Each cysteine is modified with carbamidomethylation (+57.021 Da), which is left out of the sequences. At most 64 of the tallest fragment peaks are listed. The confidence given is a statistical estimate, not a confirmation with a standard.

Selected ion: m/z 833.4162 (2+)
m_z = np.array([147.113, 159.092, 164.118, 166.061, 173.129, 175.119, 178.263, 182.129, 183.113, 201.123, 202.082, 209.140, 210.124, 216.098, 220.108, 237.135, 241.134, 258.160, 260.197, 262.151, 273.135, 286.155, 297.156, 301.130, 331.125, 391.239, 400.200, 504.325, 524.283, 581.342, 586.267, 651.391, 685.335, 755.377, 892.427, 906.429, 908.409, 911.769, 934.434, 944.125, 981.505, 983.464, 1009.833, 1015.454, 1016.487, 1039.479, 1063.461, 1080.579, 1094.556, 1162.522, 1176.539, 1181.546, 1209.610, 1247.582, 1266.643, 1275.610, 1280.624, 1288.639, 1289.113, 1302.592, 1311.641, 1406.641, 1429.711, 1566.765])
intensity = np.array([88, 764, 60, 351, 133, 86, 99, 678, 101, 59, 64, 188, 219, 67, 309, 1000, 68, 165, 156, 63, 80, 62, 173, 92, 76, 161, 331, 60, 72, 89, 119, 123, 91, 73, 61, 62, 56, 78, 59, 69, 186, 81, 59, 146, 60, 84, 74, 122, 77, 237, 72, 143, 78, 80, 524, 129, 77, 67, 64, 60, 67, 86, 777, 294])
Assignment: VHYGEVTNDFIMLK, probability 0.99
Bond coverage: 11 of 13 | Precursor neutral mass: 1664.818 Da | Specificity: one end was not made by the enzyme | Stretches of unproven order: T7-D9
Fragment assignments: 147.113: y1; 173.129: int VT-CO; 183.113: int VT-H2O; 201.123: int VT; 209.140: a2; 216.098: int TN; 237.135: b2; 260.197: y2; 273.135: int HY-CO; 301.130: int HY; 331.125: int TND; 391.239: y3; 400.200: b3; 504.325: y4; 586.267: b5; 651.391: y5; 685.335: b6; 981.505: y8; 1015.454: b9; 1080.579: y9; 1162.522: b10; 1209.610: y10; 1266.643: y11; 1275.610: b11; 1406.641: b12; 1429.711: y12; 1566.765: y13

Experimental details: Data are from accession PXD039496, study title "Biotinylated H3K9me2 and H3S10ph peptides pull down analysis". The biological material was derived from Mus musculus. Sample conditions: strain: EGFP-SSC cell line; material: spermatogonial stem cell lysate; time: 48 h differentiation co-culture; extract: biotin-streptavidin peptide pull-down, on-bead digest. Proteolysis: trypsin. Mass spectrometer used: Orbitrap Fusion Lumos. Fragments with a clear isotope pattern were recalculated as singly charged ions.